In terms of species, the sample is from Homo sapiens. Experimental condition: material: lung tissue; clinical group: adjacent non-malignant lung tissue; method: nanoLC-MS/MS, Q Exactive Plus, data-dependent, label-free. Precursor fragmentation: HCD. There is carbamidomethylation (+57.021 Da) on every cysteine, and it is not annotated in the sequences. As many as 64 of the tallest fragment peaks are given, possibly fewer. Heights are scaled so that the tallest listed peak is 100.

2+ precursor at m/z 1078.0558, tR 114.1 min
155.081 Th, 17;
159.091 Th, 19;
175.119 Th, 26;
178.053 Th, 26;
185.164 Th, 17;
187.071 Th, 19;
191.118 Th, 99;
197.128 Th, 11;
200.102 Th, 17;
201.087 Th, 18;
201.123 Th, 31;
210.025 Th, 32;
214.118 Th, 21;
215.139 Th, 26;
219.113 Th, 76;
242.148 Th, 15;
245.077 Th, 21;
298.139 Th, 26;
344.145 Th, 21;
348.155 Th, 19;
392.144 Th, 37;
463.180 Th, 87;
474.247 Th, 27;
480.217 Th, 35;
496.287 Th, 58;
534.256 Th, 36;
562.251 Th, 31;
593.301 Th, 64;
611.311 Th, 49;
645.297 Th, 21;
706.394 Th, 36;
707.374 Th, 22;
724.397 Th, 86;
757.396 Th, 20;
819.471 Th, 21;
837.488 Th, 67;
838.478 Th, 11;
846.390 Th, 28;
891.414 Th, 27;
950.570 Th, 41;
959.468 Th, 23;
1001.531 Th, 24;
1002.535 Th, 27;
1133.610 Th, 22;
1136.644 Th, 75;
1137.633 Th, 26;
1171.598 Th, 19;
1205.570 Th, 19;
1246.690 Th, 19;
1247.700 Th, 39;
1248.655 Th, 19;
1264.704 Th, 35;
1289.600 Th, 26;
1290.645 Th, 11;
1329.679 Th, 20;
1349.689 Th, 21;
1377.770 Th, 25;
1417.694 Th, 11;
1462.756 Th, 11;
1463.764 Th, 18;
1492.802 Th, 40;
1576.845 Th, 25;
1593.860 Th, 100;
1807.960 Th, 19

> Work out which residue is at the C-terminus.
That is leucine or isoleucine (L/I).

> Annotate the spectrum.
496.287 -> y4; 611.311 -> y5; 724.397 -> y6; 837.488 -> y7; 950.570 -> y8; 1136.644 -> y9; 1264.704 -> y10; 1377.770 -> y11; 1492.802 -> y12; 1593.860 -> y13; 1807.960 -> y15; 219.113 -> b2; 348.155 -> b3; 463.180 -> b4; 562.251 -> b5; 891.414 -> b8; 593.301 -> y5-18; 706.394 -> y6-18; 707.374 -> y6-17; 819.471 -> y7-18; 1246.690 -> y10-18; 1247.700 -> y10-17; 1576.845 -> y13-17; 645.297 -> b6-18; 191.118 -> a2; 534.256 -> a5; 201.123 -> internal VT; 242.148 -> internal LQ; 245.077 -> internal EN[Deamidated]; 344.145 -> internal EN[Deamidated]V; 392.144 -> internal FEN[Deamidated]; 480.217 -> internal LDHN; 159.091 -> Imm-W

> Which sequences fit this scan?
* AFEN[Deamidated]VTDLQWLILDHNLL	very strong

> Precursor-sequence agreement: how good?
The calculated m/z equals 1078.0571; accordingly, the error equals -1.2 ppm.